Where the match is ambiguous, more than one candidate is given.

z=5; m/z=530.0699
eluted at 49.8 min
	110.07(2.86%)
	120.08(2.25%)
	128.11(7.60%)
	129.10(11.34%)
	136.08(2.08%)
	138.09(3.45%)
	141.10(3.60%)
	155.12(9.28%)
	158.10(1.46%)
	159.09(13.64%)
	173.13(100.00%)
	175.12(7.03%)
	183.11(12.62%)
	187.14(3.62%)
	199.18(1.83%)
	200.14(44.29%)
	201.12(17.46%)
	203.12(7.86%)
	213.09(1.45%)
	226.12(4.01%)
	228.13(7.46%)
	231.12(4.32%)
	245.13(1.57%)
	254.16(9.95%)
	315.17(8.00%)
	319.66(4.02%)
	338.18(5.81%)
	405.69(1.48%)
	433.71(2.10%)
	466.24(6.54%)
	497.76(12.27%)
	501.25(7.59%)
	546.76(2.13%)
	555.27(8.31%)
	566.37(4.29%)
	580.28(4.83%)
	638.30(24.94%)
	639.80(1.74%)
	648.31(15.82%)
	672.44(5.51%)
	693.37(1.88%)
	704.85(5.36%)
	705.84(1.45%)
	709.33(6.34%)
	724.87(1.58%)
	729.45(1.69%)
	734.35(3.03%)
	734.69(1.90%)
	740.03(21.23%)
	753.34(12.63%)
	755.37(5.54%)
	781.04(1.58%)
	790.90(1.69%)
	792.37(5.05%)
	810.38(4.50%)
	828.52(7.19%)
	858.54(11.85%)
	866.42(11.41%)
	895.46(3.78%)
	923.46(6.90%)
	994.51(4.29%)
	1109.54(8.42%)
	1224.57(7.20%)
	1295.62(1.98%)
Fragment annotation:
110.07 imm H
136.08 imm Y
159.09 imm W
173.13 a2
175.12 y1
183.11 b2-H2O
200.14 int IN-CO
201.12 b2
213.09 int PD
228.13 int IN
254.16 int PR
315.17 b3
319.66 y4++
338.18 y2
433.71 y6++
466.24 int PRPD
497.76 y7++
501.25 y3
546.76 y8-NH3++
555.27 y8++
580.28 int PRPDN
638.30 y4
639.80 y9-NH3++
648.31 y9++
704.85 y10++
709.33 int PRPDNE
740.03 y17+++
753.34 y5
866.42 y6
994.51 y7
1109.54 y8
1295.62 y9
Interpretation: SINLPRPDNETLWDKLDHYYR isolated at M+1 (prob. 0.90)
Formula: C119H177N33O36
Theoretical neutral mass: 2644.3034 Da
Intensity explained: 74%
Bond coverage: 13 of 20

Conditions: Species: Homo sapiens. Peptides were produced with trypsin as the protease. Fragmentation by HCD.